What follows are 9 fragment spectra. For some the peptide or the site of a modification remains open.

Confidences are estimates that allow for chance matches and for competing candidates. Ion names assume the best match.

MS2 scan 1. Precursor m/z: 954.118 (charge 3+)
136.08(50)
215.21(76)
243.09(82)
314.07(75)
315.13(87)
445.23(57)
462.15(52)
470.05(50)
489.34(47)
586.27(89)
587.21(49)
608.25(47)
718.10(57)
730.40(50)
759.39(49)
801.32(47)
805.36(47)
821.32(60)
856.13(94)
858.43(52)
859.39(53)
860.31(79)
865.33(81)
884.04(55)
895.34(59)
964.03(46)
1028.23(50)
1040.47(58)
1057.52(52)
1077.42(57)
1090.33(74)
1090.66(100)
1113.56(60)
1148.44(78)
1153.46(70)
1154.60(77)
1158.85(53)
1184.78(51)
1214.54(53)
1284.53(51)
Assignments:
608.25  y4
865.33  y6
243.09  b2
314.07  b3
858.43  b7
1284.53  b11
860.31  b15^2
215.21  a2
136.08  imm(Y)
Likeliest peptide: LEAIC[+57.0215]DRPISEYSLAEFEQM[+15.9949]WQK via the M+1 peak
Probability correct: 0.80
Also possible: none

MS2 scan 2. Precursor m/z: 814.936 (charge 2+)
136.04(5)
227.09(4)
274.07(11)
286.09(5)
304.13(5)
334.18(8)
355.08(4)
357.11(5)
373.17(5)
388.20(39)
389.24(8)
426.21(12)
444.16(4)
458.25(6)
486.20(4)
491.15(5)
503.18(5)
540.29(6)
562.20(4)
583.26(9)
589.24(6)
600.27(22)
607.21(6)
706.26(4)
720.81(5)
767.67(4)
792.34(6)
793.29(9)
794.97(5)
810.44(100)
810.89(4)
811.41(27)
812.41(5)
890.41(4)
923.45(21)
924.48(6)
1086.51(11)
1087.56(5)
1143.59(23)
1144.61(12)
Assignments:
274.07  y2
388.20  y3
503.18  y4
600.27  y5
810.44  y7
923.45  y8
1086.51  y9
1143.59  y10
373.17  b4
706.26  b7
583.26  y5-NH3
792.34  y7-H2O
793.29  y7-NH3
355.08  b4-H2O
458.25  a5
136.04  imm(Y)
389.24  y3 iso1
924.48  y8 iso1
1087.56  y9 iso1
1144.61  y10 iso1
Likeliest peptide: VSADLGYIPLPN[+0.9840]NVR
Probability correct: 0.55
Also possible: VSADLGYIPLPNN[+0.9840]VR - 0.40
Too few site-determining ions to place the modification firmly.

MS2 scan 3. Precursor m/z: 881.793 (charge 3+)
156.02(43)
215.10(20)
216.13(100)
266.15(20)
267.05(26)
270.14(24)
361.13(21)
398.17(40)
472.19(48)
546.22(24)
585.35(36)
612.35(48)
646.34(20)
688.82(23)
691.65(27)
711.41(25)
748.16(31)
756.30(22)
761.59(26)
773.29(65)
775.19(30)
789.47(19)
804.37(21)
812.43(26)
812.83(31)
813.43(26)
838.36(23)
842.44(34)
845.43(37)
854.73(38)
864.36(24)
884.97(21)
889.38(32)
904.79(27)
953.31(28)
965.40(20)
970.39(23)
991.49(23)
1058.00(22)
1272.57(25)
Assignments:
156.02  y1
472.19  y4
585.35  y5
1058.00  y19^2
216.13  b2
266.15  y2-H2O
267.05  y2-NH3
398.17  b4-H2O
612.35  b6-H2O
804.37  y15^2 or y22-H2O^3
Likeliest peptide: SQVTITYEDGRPVGIDTILISTQH
Probability correct: 0.90
Also possible: none

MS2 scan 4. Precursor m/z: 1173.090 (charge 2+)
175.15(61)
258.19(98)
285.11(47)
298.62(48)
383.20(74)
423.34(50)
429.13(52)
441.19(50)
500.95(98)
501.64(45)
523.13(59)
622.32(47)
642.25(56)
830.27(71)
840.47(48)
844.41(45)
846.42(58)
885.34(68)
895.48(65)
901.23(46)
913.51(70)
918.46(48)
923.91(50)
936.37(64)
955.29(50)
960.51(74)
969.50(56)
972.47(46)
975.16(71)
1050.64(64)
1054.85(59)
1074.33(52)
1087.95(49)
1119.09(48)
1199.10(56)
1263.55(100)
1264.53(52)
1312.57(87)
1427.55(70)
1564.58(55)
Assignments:
175.15  y1
972.47  y9
1263.55  y11
918.46  b9
285.11  a3
1264.53  y11 iso1
Likeliest peptide: QLANLGIAHYYQTVVGDNPDR via the M+1 peak
Probability correct: 0.65
Also possible: none

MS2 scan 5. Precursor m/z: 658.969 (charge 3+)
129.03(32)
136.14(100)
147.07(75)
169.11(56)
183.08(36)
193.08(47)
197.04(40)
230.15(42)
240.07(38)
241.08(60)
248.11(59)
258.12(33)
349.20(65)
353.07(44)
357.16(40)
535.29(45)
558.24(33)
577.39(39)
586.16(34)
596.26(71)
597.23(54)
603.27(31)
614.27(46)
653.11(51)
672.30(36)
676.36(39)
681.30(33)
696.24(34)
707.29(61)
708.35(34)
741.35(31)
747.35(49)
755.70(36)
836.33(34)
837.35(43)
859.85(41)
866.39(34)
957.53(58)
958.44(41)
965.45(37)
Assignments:
147.07  y1
248.11  y2
349.20  y3
535.29  y5
707.29  y7
836.33  y8
558.24  y10^2
681.30  y12^2
859.85  y15^2
258.12  b2
614.27  b5
240.07  b2-H2O
596.26  b5-H2O
230.15  a2 or y2-H2O
653.11  precursor-H2O^3
708.35  y7 iso1
Likeliest peptide: QELQDVFQEEGDSVTTK and a sodium ion in place of a proton (+21.982 Da), position not fixed by the fragments
Probability correct: 0.90
Also possible: none

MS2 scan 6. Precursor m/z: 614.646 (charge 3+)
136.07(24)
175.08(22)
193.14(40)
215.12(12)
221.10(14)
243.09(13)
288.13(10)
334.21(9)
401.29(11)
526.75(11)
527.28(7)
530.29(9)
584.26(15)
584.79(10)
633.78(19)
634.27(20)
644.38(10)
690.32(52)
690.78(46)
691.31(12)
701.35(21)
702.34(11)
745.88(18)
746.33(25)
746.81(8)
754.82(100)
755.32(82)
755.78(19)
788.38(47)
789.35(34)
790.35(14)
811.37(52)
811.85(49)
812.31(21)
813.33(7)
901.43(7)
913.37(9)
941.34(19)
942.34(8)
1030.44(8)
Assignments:
175.08  y1
288.13  y2
401.29  y3
530.29  y4
644.38  y5
701.35  y6
788.38  y7
901.43  y8
526.75  y9^2
584.26  y10^2
634.27  y11^2
690.32  y12^2
754.82  y13^2
811.37  y14^2
221.10  b2
334.21  b3
941.34  b8
745.88  y13-H2O^2
193.14  a2
136.07  imm(Y)
702.34  y6 iso1
942.34  b8 iso1
Likeliest peptide: GYIELVDEISGNEILR with a sodium ion in place of a proton (+21.982 Da) (unlocalised)
Probability correct: 0.90
Also possible: none

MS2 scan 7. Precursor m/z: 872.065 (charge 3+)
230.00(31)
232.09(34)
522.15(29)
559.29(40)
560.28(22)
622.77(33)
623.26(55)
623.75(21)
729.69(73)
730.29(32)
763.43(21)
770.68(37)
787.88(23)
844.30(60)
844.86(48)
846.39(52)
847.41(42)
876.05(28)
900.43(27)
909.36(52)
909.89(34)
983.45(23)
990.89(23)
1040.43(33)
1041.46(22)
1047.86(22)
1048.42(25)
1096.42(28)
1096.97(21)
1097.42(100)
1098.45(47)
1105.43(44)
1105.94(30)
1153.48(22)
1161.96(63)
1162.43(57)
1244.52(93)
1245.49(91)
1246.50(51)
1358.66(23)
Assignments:
232.09  y2
559.29  y5
846.39  y8
983.45  y9
1040.43  y10
1097.42  y11
1244.52  y12
623.26  y12^2
729.69  y14^2
844.30  y16^2
990.89  y18^2
1047.86  y20^2
876.05  b16-H2O^2
787.88  b14^2 or y15^2
909.36  y17^2 or b8-H2O
1098.45  y11 iso1
1245.49  y12 iso1
Likeliest peptide: DRLNGGYENDTIFGGHGDDTLIGR, carrying a sodium ion in place of a proton (+21.982 Da) at an undetermined site
Probability correct: 0.90
Also possible: none

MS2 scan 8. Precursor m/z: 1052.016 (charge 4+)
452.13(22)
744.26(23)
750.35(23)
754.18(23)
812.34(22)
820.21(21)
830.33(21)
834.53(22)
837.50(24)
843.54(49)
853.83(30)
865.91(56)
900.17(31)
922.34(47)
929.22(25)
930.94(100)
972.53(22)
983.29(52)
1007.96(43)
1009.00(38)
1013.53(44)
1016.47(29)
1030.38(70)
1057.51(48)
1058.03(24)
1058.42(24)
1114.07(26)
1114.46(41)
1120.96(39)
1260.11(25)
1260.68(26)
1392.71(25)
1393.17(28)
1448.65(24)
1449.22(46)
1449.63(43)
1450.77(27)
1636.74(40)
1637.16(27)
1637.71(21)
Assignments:
834.53  y7
1448.65  y12
930.94  y16^2
865.91  b14^2
Likeliest peptide: VWQAEHQYPFKITTEASVN[+0.9840]LAEDPELMQLMVDSNLR via the M+1 peak
Probability correct: 0.35
Also possible: VWQ[+0.9840]AEHQYPFKITTEASVNLAEDPELMQLMVDSNLR via the M+1 peak - 0.10; VWQAEHQ[+0.9840]YPFKITTEASVNLAEDPELMQLMVDSNLR via the M+1 peak - 0.10

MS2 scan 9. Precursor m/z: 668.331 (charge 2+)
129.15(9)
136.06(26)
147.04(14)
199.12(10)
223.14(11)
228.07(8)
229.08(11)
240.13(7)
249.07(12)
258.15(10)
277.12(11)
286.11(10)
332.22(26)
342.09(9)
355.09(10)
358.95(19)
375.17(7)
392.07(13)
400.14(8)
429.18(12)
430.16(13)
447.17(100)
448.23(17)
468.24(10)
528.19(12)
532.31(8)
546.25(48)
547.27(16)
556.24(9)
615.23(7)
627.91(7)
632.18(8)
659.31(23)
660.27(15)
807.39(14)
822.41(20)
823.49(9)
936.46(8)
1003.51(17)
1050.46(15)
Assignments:
147.04  y1
332.22  y3
447.17  y4
546.25  y5
822.41  y7
936.46  y8
1050.46  y9
286.11  b3
400.14  b4
429.18  y4-H2O
430.16  y4-NH3
528.19  y5-H2O
258.15  a3 or y2-NH3
136.06  imm(Y)
448.23  y4 iso1
547.27  y5 iso1
823.49  y7 iso1
Likeliest peptide: DGINNYLVN[+0.9840]GQK
Probability correct: 0.98
Also possible: none

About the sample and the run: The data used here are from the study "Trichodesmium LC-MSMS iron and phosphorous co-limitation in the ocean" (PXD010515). The sample under study is from Trichodesmium erythraeum IMS101. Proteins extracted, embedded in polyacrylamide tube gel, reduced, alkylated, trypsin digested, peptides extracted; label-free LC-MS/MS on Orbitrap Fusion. The protein sample was treated with trypsin for digestion. The measurements were made on Orbitrap Fusion. Expect fragment mass errors of up to 0.5 m/z.